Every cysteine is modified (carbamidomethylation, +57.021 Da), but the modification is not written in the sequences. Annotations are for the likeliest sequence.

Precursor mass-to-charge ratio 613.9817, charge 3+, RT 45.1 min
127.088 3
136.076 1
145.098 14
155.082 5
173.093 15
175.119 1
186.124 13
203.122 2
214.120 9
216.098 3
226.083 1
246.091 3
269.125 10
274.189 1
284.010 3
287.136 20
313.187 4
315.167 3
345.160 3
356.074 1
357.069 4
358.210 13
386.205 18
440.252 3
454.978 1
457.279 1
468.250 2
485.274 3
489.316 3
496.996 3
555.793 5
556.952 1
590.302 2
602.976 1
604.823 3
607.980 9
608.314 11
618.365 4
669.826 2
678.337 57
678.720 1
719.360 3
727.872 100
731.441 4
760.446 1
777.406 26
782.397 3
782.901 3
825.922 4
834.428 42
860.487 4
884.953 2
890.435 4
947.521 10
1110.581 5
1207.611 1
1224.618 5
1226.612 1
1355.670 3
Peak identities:
* 175.119 = y1 +R
* 274.189 = y2 +V
* 489.316 = y4 +SK
* 618.365 = y5 +E
* 731.441 = y6 +I
* 860.487 = y7 +E
* 947.521 = y8 +S
* 1110.581 = y9 +Y
* 555.793 = y9^2
* 1224.618 = y10 +N
* 1355.670 = y11 +M
* 678.337 = y11^2
* 727.872 = y12^2 +V
* 777.406 = y13^2 +V
* 834.428 = y14^2 +N
* 884.953 = y15^2 +T
* 590.302 = y15^3
* 173.093 = b2 +AT
* 287.136 = b3 +N
* 386.205 = b4 +V
* 485.274 = b5 +V
* 669.826 = y11-NH3^2
* 719.360 = y12-NH3^2
* 825.922 = y14-NH3^2
* 155.082 = b2-H2O
* 269.125 = b3-H2O
* 468.250 = b5-NH3
* 145.098 = a2
* 358.210 = a4
* 457.279 = a5
* 607.980 = prec-H2O^3
* 186.124 = internal NV-CO
* 214.120 = internal NV
* 216.098 = internal TN
* 246.091 = internal MN
* 313.187 = internal NVV
* 315.167 = internal TNV
* 345.160 = internal VMN
* 136.076 = imm. Y
* 608.314 = prec-H2O^3 13C
First choice: ATNVVMNYSEIESKVR (99%)
PTMs: none | Elemental formula: C78H130N22O27S | Protein: Clathrin interactor 1 (CLINT1, Q14677) | Neutral mass: 1838.923 Da | Residues whose order the peaks leave open: S13-K14

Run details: Sample from Homo sapiens. Digestion enzyme: trypsin. Fragmented using HCD.